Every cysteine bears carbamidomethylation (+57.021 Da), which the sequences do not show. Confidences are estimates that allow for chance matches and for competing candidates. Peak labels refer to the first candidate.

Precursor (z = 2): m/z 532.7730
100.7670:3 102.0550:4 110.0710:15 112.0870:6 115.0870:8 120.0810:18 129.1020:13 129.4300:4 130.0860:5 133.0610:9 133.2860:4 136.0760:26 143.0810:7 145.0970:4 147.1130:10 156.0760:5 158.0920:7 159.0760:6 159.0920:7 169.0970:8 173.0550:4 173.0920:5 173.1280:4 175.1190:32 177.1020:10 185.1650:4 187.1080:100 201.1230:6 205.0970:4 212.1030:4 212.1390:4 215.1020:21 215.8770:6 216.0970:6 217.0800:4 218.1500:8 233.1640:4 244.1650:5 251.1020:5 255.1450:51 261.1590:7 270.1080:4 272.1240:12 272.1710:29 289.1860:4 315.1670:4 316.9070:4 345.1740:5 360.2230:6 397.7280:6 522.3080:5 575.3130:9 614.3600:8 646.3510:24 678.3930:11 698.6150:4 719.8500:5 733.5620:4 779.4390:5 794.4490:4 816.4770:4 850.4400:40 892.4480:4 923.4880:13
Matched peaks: 120.0810 [imm(F)] | 129.1020 [y1-18] | 130.0860 [y1-17] | 147.1130 [y1] | 187.1080 [a2] | 201.1230 [y2-17] | 215.1020 [b2] | 218.1500 [y2] | 272.1240 [b3] | 289.1860 [y3] | 315.1670 [y7-17^2+] | 360.2230 [y4] | 575.3130 [y6] | 646.3510 [y7] | 850.4400 [y9]
Call: DVGFANTAAAK - very high
Elemental formula: C46H73N13O16 | Monoisotopic mass: 1063.5298 Da | Explained intensity: 41% | Source protein: Citrate synthase 1 (gltA2, P9WPD5) | Location: 46-56 | Species: Mycobacterium tuberculosis | Precursor neutral mass: 1063.531 Da

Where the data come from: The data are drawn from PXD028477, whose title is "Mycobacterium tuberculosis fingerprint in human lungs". Species in the dataset: Homo sapiens and Mycobacterium tuberculosis H37Rv. Digested with trypsin. Analysis was carried out on Q Exactive HF-X.